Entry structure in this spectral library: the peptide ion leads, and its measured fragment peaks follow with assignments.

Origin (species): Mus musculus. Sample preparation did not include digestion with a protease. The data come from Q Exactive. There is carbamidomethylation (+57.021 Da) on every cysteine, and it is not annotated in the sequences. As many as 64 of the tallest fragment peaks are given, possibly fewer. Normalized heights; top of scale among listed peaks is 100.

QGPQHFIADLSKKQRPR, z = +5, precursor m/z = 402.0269
[
  110.072/9 (H immonium)
  111.117/1
  115.087/2
  120.081/13 (F immonium)
  127.086/1
  129.102/5
  141.066/4
  168.077/2 (b2-H2O)
  169.060/4 (b2-NH3)
  201.123/1 (internal-LS)
  226.118/1 (internal-PQ)
  233.164/7
  249.098/1
  251.629/1
  265.627/2 (b5-H2O++)
  272.171/2 (y2)
  283.139/2 (b3)
  285.134/1 (internal-HF)
  298.171/3
  300.153/1 (internal-IAD)
  300.521/3 (y7+++)
  332.214/1
  339.161/3 (b6-H2O++)
  376.558/3 (y9+++)
  382.199/5
  383.800/3
  383.847/9
  393.187/4 (b4-H2O)
  398.824/2
  456.009/6
  460.141/1
  481.257/1
  486.956/2 (y12+++)
  507.323/2
  530.245/5 (b5-H2O)
  531.232/4 (b5-NH3)
  590.848/1 (y10-H2O++)
  678.299/5 (b6-NH3)
  684.425/10 (y5)
  791.370/1
  812.520/11 (y6)
  899.552/40 (y7)
  976.460/13 (b9-H2O)
  1012.637/59 (y8)
  1110.636/2 (y9-NH3)
  1127.661/32 (y9)
  1163.132/1
  1181.684/6
  1198.699/78 (y10)
  1311.785/9 (y11)
  1595.914/20 (y13)
  1706.944/22 (y14-NH3)
  1785.981/4
  1804.986/6
  1821.019/19 (y15)
  1878.047/5 (y16)
  1988.084/100
]
Est. probability: 0.99

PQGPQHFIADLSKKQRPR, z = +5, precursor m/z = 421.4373
[
  101.070/2 (Q immonium)
  110.072/14 (H immonium)
  115.087/5
  120.081/13 (F immonium)
  129.102/4
  175.119/2 (y1)
  198.124/3 (a2)
  226.119/8 (b2)
  233.165/7 (internal-FI-CO)
  257.140/1 (internal-HF-CO)
  261.159/1 (internal-FI)
  272.173/2 (y2)
  283.141/4 (b3)
  285.135/2 (internal-HF)
  298.172/1
  309.161/2
  339.162/1
  376.560/1 (y9+++)
  376.894/2
  396.693/5 (b7++)
  397.224/3
  417.832/2 (parent-H2O^5)
  438.266/1
  455.272/2
  491.226/1 (b5-NH3)
  494.020/2
  498.275/1
  508.252/6 (b5)
  530.246/2
  531.232/2
  532.976/1
  546.769/1
  556.329/2 (y4)
  567.266/2
  584.282/1
  600.355/2
  645.311/11 (b6)
  652.357/5
  678.299/2
  684.427/9 (y5)
  763.385/4
  775.349/2 (b7-NH3)
  812.520/15 (y6)
  866.413/3
  882.532/4 (y7-NH3)
  899.552/46 (y7)
  905.465/4 (b8)
  976.497/2 (b9)
  994.630/1 (y8-H2O)
  1012.637/56 (y8)
  1074.499/2 (b10-NH3)
  1091.528/18 (b10)
  1127.663/26 (y9)
  1180.678/5
  1198.701/72 (y10)
  1311.786/23 (y11)
  1458.861/15 (y12)
  1595.910/23 (y13)
  1706.950/6 (y14-NH3)
  1821.019/2 (y15)
  1878.049/25 (y16)
  1988.082/24 (y17-H2O)
  2086.130/24
  2103.154/100 (parent)
]
Est. probability: 0.99

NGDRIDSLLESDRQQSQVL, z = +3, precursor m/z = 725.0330
[
  101.069/4
  102.056/4 (E immonium)
  110.072/4
  120.081/8
  129.103/13
  132.102/5 (y1)
  136.076/6
  178.053/1
  187.108/2
  198.088/1 (internal-QS-H2O)
  216.099/4 (internal-QS)
  231.170/8 (y2)
  243.133/2 (internal-LE)
  299.062/7
  359.029/2
  415.039/2
  557.278/2 (b10++)
  642.627/1
  671.309/4 (b6)
  704.361/1
  719.361/1 (parent-NH3+++)
  734.412/2
  758.339/3 (b7)
  760.407/1
  790.423/2
  800.385/6 (b14++)
  800.897/1 (y14-NH3++)
  801.399/3
  825.552/1
  844.458/1
  854.411/2 (b8-NH3)
  855.901/1 (b15-NH3++)
  856.427/1
  857.725/1
  871.426/14 (b8)
  893.927/1
  894.452/1
  898.936/6 (b16-H2O++)
  899.424/7 (b16-NH3++)
  908.947/2
  941.408/1
  944.496/1
  957.471/1
  957.966/2
  962.495/1
  962.957/8 (b17-H2O++)
  984.502/7 (b9)
  987.884/1
  1002.501/1
  1060.520/1 (y9)
  1113.541/1 (b10)
  1471.714/6 (b13)
  1699.838/5 (a15)
  1727.828/27 (b15)
  1797.830/2 (b16-NH3)
  1814.848/14
  1814.869/3 (b16)
  1898.909/3
  1914.924/21 (a17)
  1942.917/100 (b17)
  2013.980/5 (a18)
  2041.987/14 (b18)
]
Est. probability: 0.99

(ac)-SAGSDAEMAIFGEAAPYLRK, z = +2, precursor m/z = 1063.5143
[
  129.103/1 (y1-H2O)
  183.077/2 (b2-H2O)
  201.087/2 (b2)
  258.109/4 (b3)
  303.215/2 (y2)
  313.115/1
  331.125/4 (internal-AGSD)
  345.141/2 (b4)
  402.162/1
  420.173/2
  424.146/1
  442.158/4 (b5-H2O)
  460.169/5 (b5)
  513.195/2 (b6-H2O)
  531.206/14 (b6)
  548.321/1
  549.215/1
  642.239/3 (b7-H2O)
  660.248/14 (b7)
  662.245/3
  676.414/13 (y5)
  733.282/2
  747.452/6 (y6)
  773.273/1 (b8-H2O)
  791.288/8 (b8)
  818.489/6 (y7)
  844.311/1 (b9-H2O)
  862.326/12 (b9)
  947.534/2 (y8)
  975.409/4 (b10)
  1004.553/16 (y9)
  1023.529/1
  1151.627/26 (y10)
  1264.709/13 (y11)
  1335.746/11 (y12)
  1337.741/1
  1466.788/7 (y13)
  1595.837/3 (y14)
  1596.821/2
  1666.856/5 (y15)
  1781.883/1 (y16)
  1925.950/2 (y18)
  1996.981/3 (y19)
  2108.013/3
  2126.023/100 (parent)
]
Est. probability: 0.99

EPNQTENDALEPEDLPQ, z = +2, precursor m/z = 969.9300
[
  126.055/1
  129.102/1
  132.987/1
  138.055/1
  147.076/12 (y1)
  178.053/4
  227.102/6 (b2)
  239.162/1
  244.129/100 (y2)
  259.091/2
  340.160/1 (internal-PNQ)
  342.129/14 (internal-PED)
  357.210/2 (y3)
  427.219/3
  453.157/1
  455.212/4 (y4-NH3)
  534.228/2
  552.240/4 (b5-H2O)
  566.244/1
  642.226/2
  663.273/1
  691.224/1
  698.336/9 (y6)
  713.225/1
  756.294/1
  803.778/4
  910.346/1 (b8-H2O)
  928.350/1 (b8)
  965.351/2
  981.386/2 (b9-H2O)
  999.400/2 (b9)
  1112.475/4 (b10)
  1224.487/2 (b11-NH3)
  1241.514/6 (b11)
  1376.465/4
  1545.540/29
  1571.529/3
  1589.536/31
]
Est. probability: 0.99

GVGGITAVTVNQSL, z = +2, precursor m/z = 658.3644
[
  101.070/16 (Q immonium)
  102.055/11
  104.053/7
  110.072/20
  120.081/55
  129.102/100 (a2)
  132.077/5
  132.102/11 (y1)
  136.076/30
  157.097/7 (b2)
  159.078/4
  159.091/5
  169.133/4
  173.092/4 (internal-TA)
  173.129/11
  178.053/12
  183.113/4
  197.128/4
  200.140/4
  201.123/15 (y2-H2O)
  219.133/19 (y2)
  226.082/5
  226.118/5
  228.135/4 (internal-GGI)
  243.110/21 (internal-NQ)
  271.141/10 (b4)
  329.182/8 (y3-H2O)
  356.230/16 (a5)
  384.224/8 (b5)
  386.203/4
  426.197/6
  443.225/8 (y4-H2O)
  444.214/5 (y4-NH3)
  467.261/4 (b6-H2O)
  485.272/5 (b6)
  499.289/4
  524.290/4
  528.315/6 (a7)
  530.256/6
  538.304/4 (b7-H2O)
  556.308/11 (b7)
  582.324/5
  637.367/5 (b8-H2O)
  639.336/4
  644.326/5 (y6-NH3)
  655.381/7 (b8)
  660.354/5
  693.729/4
  697.370/4
  704.004/4
  717.381/4
  743.392/4 (y7-NH3)
  746.392/4
  753.907/5
  756.409/5
  767.409/5
  769.411/4
  771.204/4
  789.837/4
  794.094/5
  799.750/4
  864.942/4
  894.929/5
  1027.561/4
]
Est. probability: 0.99